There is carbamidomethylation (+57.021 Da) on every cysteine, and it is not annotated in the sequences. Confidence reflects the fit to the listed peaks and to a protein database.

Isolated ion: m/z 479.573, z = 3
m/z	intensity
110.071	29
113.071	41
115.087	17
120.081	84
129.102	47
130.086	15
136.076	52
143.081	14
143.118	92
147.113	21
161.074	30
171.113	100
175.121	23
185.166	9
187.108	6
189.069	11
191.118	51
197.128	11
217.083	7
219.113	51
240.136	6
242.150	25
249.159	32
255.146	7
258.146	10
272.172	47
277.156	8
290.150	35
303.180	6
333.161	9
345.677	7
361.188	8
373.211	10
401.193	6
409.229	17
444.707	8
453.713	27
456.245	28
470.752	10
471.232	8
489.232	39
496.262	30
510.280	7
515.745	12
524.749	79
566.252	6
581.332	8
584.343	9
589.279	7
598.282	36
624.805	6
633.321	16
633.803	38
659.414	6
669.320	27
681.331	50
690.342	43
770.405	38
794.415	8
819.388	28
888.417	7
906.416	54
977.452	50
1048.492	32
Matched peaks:
mz,ion
175.121,y1
272.172,y2
409.229,y3
496.262,y4
633.321,y5
690.342,y6
345.677,y6^2
819.388,y7
906.416,y8
453.713,y8^2
977.452,y9
489.232,y9^2
1048.492,y10
524.749,y10^2
598.282,y11^2
633.803,y12^2
669.320,y13^2
171.113,b2
242.150,b3
471.232,b10^2
255.146,y2-17
401.193,y7-18^2
444.707,y8-18^2
515.745,y10-18^2
589.279,y11-18^2
143.118,a2
115.087,AA-28 internal
143.081,AA internal
191.118,AF-28 internal
217.083,SE internal
219.113,AF internal
290.150,AAF internal
361.188,AAFA internal
110.071,immonium H
120.081,immonium F
Suggested sequence: VAAFAASEGHSHPR [0.99]
Modifications: none | Elemental formula: C62H93N21O19 | Share of listed intensity explained: 70%

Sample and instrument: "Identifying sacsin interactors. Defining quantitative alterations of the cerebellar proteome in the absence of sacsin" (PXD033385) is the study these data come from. Species in the dataset: Homo sapiens and Mus musculus. Sample details: strain: C57BL/6; material: cerebellum; genotype: Sacs knockout; extract: whole tissue lysate (8 M urea); method: Orbitrap Exploris 480. Proteins were cut into peptides with trypsin. Fragmentation = HCD.